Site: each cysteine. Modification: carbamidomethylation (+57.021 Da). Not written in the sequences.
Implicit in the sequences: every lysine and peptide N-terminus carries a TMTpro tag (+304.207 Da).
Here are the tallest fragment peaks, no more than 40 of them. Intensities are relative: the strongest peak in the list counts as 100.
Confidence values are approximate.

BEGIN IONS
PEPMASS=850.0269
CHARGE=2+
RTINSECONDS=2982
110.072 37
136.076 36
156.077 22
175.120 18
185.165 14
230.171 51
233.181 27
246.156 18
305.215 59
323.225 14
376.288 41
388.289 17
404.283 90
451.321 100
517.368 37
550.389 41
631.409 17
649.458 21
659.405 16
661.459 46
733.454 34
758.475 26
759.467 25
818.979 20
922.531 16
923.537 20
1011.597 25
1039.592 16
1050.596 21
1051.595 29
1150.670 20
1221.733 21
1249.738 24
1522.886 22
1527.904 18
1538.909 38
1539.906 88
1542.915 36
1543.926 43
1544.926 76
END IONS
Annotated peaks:
ion	m/z
Imm-Y	136.076
intact tag	305.215
a1	376.288
b1	404.283
y1	451.321
b2	517.368
y2	550.389
b3	631.409
y3	649.458
b4	759.467
b5	922.531
b6	1050.596
Candidate: VINQYQVVK
Estimated confidence: very high
Elemental formula: C66[13C]14H133N15[15N]4O20
Monoisotopic mass: 1698.0325 Da
Backbone bonds with an ion: 8 of 8
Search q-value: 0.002
Order taken from the database: none

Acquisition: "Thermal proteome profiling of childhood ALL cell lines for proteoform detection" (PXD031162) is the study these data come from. Species of origin: Homo sapiens. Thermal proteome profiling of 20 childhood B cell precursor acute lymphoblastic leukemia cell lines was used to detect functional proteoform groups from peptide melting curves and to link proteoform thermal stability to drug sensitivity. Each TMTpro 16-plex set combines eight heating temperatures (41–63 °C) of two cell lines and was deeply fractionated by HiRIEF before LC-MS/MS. The sample: material: cells; health: childhood B cell precursor acute lymphoblastic leukemia; extract: soluble protein after heat treatment; fraction: 55. For digestion, trypsin was used. Spectra were recorded on Q Exactive HF using HCD fragmentation.